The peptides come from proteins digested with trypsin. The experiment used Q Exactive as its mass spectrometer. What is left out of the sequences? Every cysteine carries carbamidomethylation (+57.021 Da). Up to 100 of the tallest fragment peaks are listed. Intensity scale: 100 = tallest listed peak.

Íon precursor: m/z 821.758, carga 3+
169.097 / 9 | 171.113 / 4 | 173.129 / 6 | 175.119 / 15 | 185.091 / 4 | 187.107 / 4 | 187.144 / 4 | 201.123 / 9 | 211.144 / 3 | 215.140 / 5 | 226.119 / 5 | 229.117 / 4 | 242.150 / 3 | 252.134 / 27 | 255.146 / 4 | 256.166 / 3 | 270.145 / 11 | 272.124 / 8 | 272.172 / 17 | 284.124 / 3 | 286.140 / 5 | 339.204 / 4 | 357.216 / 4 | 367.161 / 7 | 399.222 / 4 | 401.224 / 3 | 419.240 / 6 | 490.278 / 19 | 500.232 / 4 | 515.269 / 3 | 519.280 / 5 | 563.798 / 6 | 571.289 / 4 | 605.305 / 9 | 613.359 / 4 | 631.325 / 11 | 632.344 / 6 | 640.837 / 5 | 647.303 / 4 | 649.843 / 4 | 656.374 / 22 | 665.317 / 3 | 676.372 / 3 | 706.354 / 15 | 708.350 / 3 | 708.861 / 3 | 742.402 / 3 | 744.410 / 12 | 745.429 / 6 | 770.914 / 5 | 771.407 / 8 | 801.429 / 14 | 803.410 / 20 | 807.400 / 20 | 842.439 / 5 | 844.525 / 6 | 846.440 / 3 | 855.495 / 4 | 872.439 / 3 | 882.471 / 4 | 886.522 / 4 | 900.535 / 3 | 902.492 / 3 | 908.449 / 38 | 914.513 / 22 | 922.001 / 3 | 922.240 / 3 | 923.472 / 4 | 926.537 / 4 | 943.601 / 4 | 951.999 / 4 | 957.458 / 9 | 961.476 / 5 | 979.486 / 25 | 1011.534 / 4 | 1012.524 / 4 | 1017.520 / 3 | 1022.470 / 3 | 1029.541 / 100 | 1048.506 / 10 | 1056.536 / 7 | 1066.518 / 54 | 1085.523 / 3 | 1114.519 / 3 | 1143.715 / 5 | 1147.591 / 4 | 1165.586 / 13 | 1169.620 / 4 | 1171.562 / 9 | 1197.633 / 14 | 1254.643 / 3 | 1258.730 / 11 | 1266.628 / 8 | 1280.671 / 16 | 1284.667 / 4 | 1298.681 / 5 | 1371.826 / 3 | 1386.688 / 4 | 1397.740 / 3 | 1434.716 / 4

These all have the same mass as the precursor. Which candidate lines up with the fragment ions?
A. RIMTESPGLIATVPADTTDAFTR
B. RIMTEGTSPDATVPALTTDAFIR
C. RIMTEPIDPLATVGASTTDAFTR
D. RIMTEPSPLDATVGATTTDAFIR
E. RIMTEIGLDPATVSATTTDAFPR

Answer: E, RIMTEIGLDPATVSATTTDAFPR. In terms of matched b and y ions, the counts are 5 for A, 4 for B, 3 for C, 5 for D and 25 for E.

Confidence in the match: 0.99
Annotation:
mz,ion
169.097,internal PA
171.113,internal IG
175.119,y1+
187.107,internal VS
201.123,b3++
229.117,internal LD
252.134,internal PAT-H2O
255.146,y2-NH3+
270.145,internal PAT
272.172,y2+
284.124,internal DPA
286.140,internal GLD
399.222,internal IGLD
419.240,y3+
490.278,y4+
515.269,b9++
563.798,b10++
605.305,y5+
631.325,b5+
640.837,b12-H2O++
649.843,b12++
706.354,y6+
708.861,y14-H2O++
744.410,b6+
801.429,b7+
807.400,y7+
886.522,a8+
908.449,y8+
914.513,b8+
961.476,y9-H2O+
979.486,y9+
1011.534,b9-H2O+
1029.541,b9+
1048.506,y10-H2O+
1066.518,y10+
1165.586,y11+
1197.633,b11+
1266.628,y12+
1280.671,b12-H2O+
1298.681,b12+
1397.740,b13+
1434.716,y14+